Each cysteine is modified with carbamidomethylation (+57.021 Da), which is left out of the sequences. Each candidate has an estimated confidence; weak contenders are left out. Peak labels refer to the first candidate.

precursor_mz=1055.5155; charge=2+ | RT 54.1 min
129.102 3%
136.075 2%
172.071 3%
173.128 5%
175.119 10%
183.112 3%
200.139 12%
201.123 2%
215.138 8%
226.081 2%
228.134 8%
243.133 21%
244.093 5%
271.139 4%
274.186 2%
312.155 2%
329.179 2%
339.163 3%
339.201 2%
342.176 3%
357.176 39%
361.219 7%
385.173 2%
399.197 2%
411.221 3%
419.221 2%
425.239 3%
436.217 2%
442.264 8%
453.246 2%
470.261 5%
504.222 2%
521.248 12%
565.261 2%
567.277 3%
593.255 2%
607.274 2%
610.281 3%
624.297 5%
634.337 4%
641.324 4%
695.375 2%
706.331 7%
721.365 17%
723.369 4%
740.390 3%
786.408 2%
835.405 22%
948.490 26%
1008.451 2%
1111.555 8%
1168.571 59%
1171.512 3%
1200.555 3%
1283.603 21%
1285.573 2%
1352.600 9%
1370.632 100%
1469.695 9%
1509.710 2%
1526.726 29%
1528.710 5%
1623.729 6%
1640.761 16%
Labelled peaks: Imm-Y = 136.075, int. NG = 172.071, int. SL-CO = 173.128, y1 = 175.119, int. SL-H2O = 183.112, int. NI-CO = 200.139, int. SL = 201.123, a2 = 215.138, int. EN-H2O = 226.081, int. NI = 228.134, b2 = 243.133, int. EN = 244.093, int. NGV = 271.139, y2 = 274.186, a3 = 329.179, b3-H2O = 339.163, int. NIN = 342.176, b3 = 357.176, y3 = 361.219, int. NING = 399.197, a4 = 442.264, b4 = 470.261, y4-NH3 = 504.222, y4 = 521.248, b5-NH3 = 567.277, b6-NH3 = 624.297, y5 = 634.337, b6 = 641.324, y6 = 721.365, b7-NH3 = 723.369, b7 = 740.390, y7 = 835.405, y8 = 948.490, y9 = 1111.555, y10 = 1168.571, y11 = 1283.603, y12 = 1370.632, y13 = 1469.695, y14-NH3 = 1509.710, y14 = 1526.726, y15-NH3 = 1623.729, y15 = 1640.761
Candidate sequences:
* LENINGVSDGYLNSLCSVR (0.99)
Elemental formula: C88H144N26O32S | Precursor error: +0.2 ppm | Protein's organism: Mus musculus | Stretches of unproven order: L1-E2

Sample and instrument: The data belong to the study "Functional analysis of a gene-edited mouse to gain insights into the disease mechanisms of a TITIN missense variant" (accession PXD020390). The sample comes from Mus musculus. Heart proteins fractionated into myofilament and cytoplasmic fractions; digestion on S-Trap 96-well plates following the manufacturer's protocol; LC-MS/MS on a Q Exactive. Sample details: material: heart. Proteolysis: trypsin. Spectrometer: Q Exactive.